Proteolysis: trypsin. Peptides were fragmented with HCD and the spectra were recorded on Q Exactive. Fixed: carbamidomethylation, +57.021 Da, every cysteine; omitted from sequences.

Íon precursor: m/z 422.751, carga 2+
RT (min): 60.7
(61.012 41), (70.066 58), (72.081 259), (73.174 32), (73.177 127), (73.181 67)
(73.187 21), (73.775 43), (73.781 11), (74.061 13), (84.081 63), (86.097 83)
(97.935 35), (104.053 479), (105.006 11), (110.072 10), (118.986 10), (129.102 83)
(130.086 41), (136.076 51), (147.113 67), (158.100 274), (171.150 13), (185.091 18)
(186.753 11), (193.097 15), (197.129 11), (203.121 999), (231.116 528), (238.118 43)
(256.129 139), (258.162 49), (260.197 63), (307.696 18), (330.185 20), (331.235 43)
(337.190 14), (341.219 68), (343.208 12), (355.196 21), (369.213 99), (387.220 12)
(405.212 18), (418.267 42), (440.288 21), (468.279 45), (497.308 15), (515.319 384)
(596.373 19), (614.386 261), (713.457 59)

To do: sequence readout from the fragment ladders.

For the precursor at m/z 422.751 in charge state 2+, the neutral mass is 843.487 Da.

y ions read from the C-terminal end; the starting point is water plus a proton (19.018):
y1 147.113: +128.095 = K
y2 260.197: +113.084 = L/I
y3 331.235: +71.038 = A
y4 418.267: +87.032 = S
y5 515.319: +97.052 = P
y6 614.386: +99.067 = V
y7 713.457: +99.071 = V
Remainder from the last y ion to MH+: 131.04 = M

b ladder from the N-terminus, baseline proton = 1.007:
b2 231.116: +230.109 = a mass that would fit E + T, or M + V
b3 330.185: +99.069 = V

The assignment is MVVPSALK, and calculation gives its mass as 843.489 Da. The masses do not tell L from I, so that choice is not read from the ladders.

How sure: almost certain
Explained peaks:
* 147.11 = y1
* 260.20 = y2
* 331.24 = y3
* 418.27 = y4
* 515.32 = y5
* 258.16 = y5 2+
* 614.39 = y6
* 307.70 = y6 2+
* 713.46 = y7
* 231.12 = b2
* 330.19 = b3
* 129.10 = y1-H2O
* 130.09 = y1-NH3
* 497.31 = y5-H2O
* 596.37 = y6-H2O
* 203.12 = a2
* 185.09 = internal-PS
* 197.13 = internal-VP
* 238.12 = internal-PSA-H2O
* 256.13 = internal-PSA
* 355.20 = internal-VPSA
* 369.21 = internal-PSAL
* 70.07 = imm(P)
* 72.08 = imm(V)
* 84.08 = imm(K-NH3)
* 86.10 = imm(L/I)
* 104.05 = imm(M)